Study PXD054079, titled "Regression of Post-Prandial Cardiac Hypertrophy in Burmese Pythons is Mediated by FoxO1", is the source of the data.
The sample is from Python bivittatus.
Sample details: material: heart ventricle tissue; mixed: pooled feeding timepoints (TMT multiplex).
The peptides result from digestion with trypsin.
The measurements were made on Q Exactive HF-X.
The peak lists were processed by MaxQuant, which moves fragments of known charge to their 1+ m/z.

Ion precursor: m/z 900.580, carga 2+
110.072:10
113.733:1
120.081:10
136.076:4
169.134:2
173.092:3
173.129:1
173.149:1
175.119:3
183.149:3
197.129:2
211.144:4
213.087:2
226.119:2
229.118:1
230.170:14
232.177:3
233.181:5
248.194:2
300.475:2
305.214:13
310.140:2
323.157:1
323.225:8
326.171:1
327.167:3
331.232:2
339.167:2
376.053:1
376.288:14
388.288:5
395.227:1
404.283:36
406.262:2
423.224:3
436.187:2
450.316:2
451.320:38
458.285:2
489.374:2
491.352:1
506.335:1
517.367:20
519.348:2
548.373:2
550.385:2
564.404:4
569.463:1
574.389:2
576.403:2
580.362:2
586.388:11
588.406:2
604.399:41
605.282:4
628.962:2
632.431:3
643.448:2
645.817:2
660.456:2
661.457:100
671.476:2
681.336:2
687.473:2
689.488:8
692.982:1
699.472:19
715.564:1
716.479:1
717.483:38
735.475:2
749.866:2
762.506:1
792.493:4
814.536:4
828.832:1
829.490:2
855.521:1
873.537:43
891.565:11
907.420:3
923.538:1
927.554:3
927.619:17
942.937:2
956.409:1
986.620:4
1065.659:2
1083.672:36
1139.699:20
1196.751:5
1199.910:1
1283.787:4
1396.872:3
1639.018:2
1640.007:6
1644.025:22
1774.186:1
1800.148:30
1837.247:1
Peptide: [+304.2071]-VLSLPLPDPLK[+304.2071]
Match probability: 0.99
Chemical formula: C73[13C]14H148N14[15N]4O21
Matched intensity: 74%
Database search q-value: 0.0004
Species: Python bivittatus
Observed mass: 1799.145 Da
Fragment ions: internal LP-CO 183.149 | internal LP 211.144 | internal PD 213.087 | intact tag 305.214 | internal PDP 310.140 | internal LPD 326.171 | a1+ 376.288 | b1+ 404.283 | internal PLPD 423.224 | y1+ 451.320 | a2+ 489.374 | b2+ 517.367 | y2+ 564.404 | a3+ 576.403 | b3-H2O+ 586.388 | b3+ 604.399 | y3-H2O+ 643.448 | y3+ 661.457 | a4+ 689.488 | b4-H2O+ 699.472 | b4+ 717.483 | b5+ 814.536 | y5-H2O+ 855.521 | y5+ 873.537 | p-H2O++ 891.565 | b6+ 927.619 | y6+ 986.620 | y7-H2O+ 1065.659 | y7+ 1083.672 | b8+ 1139.699 | y8+ 1196.751 | y9+ 1283.787 | y10+ 1396.872 | p+ 1800.148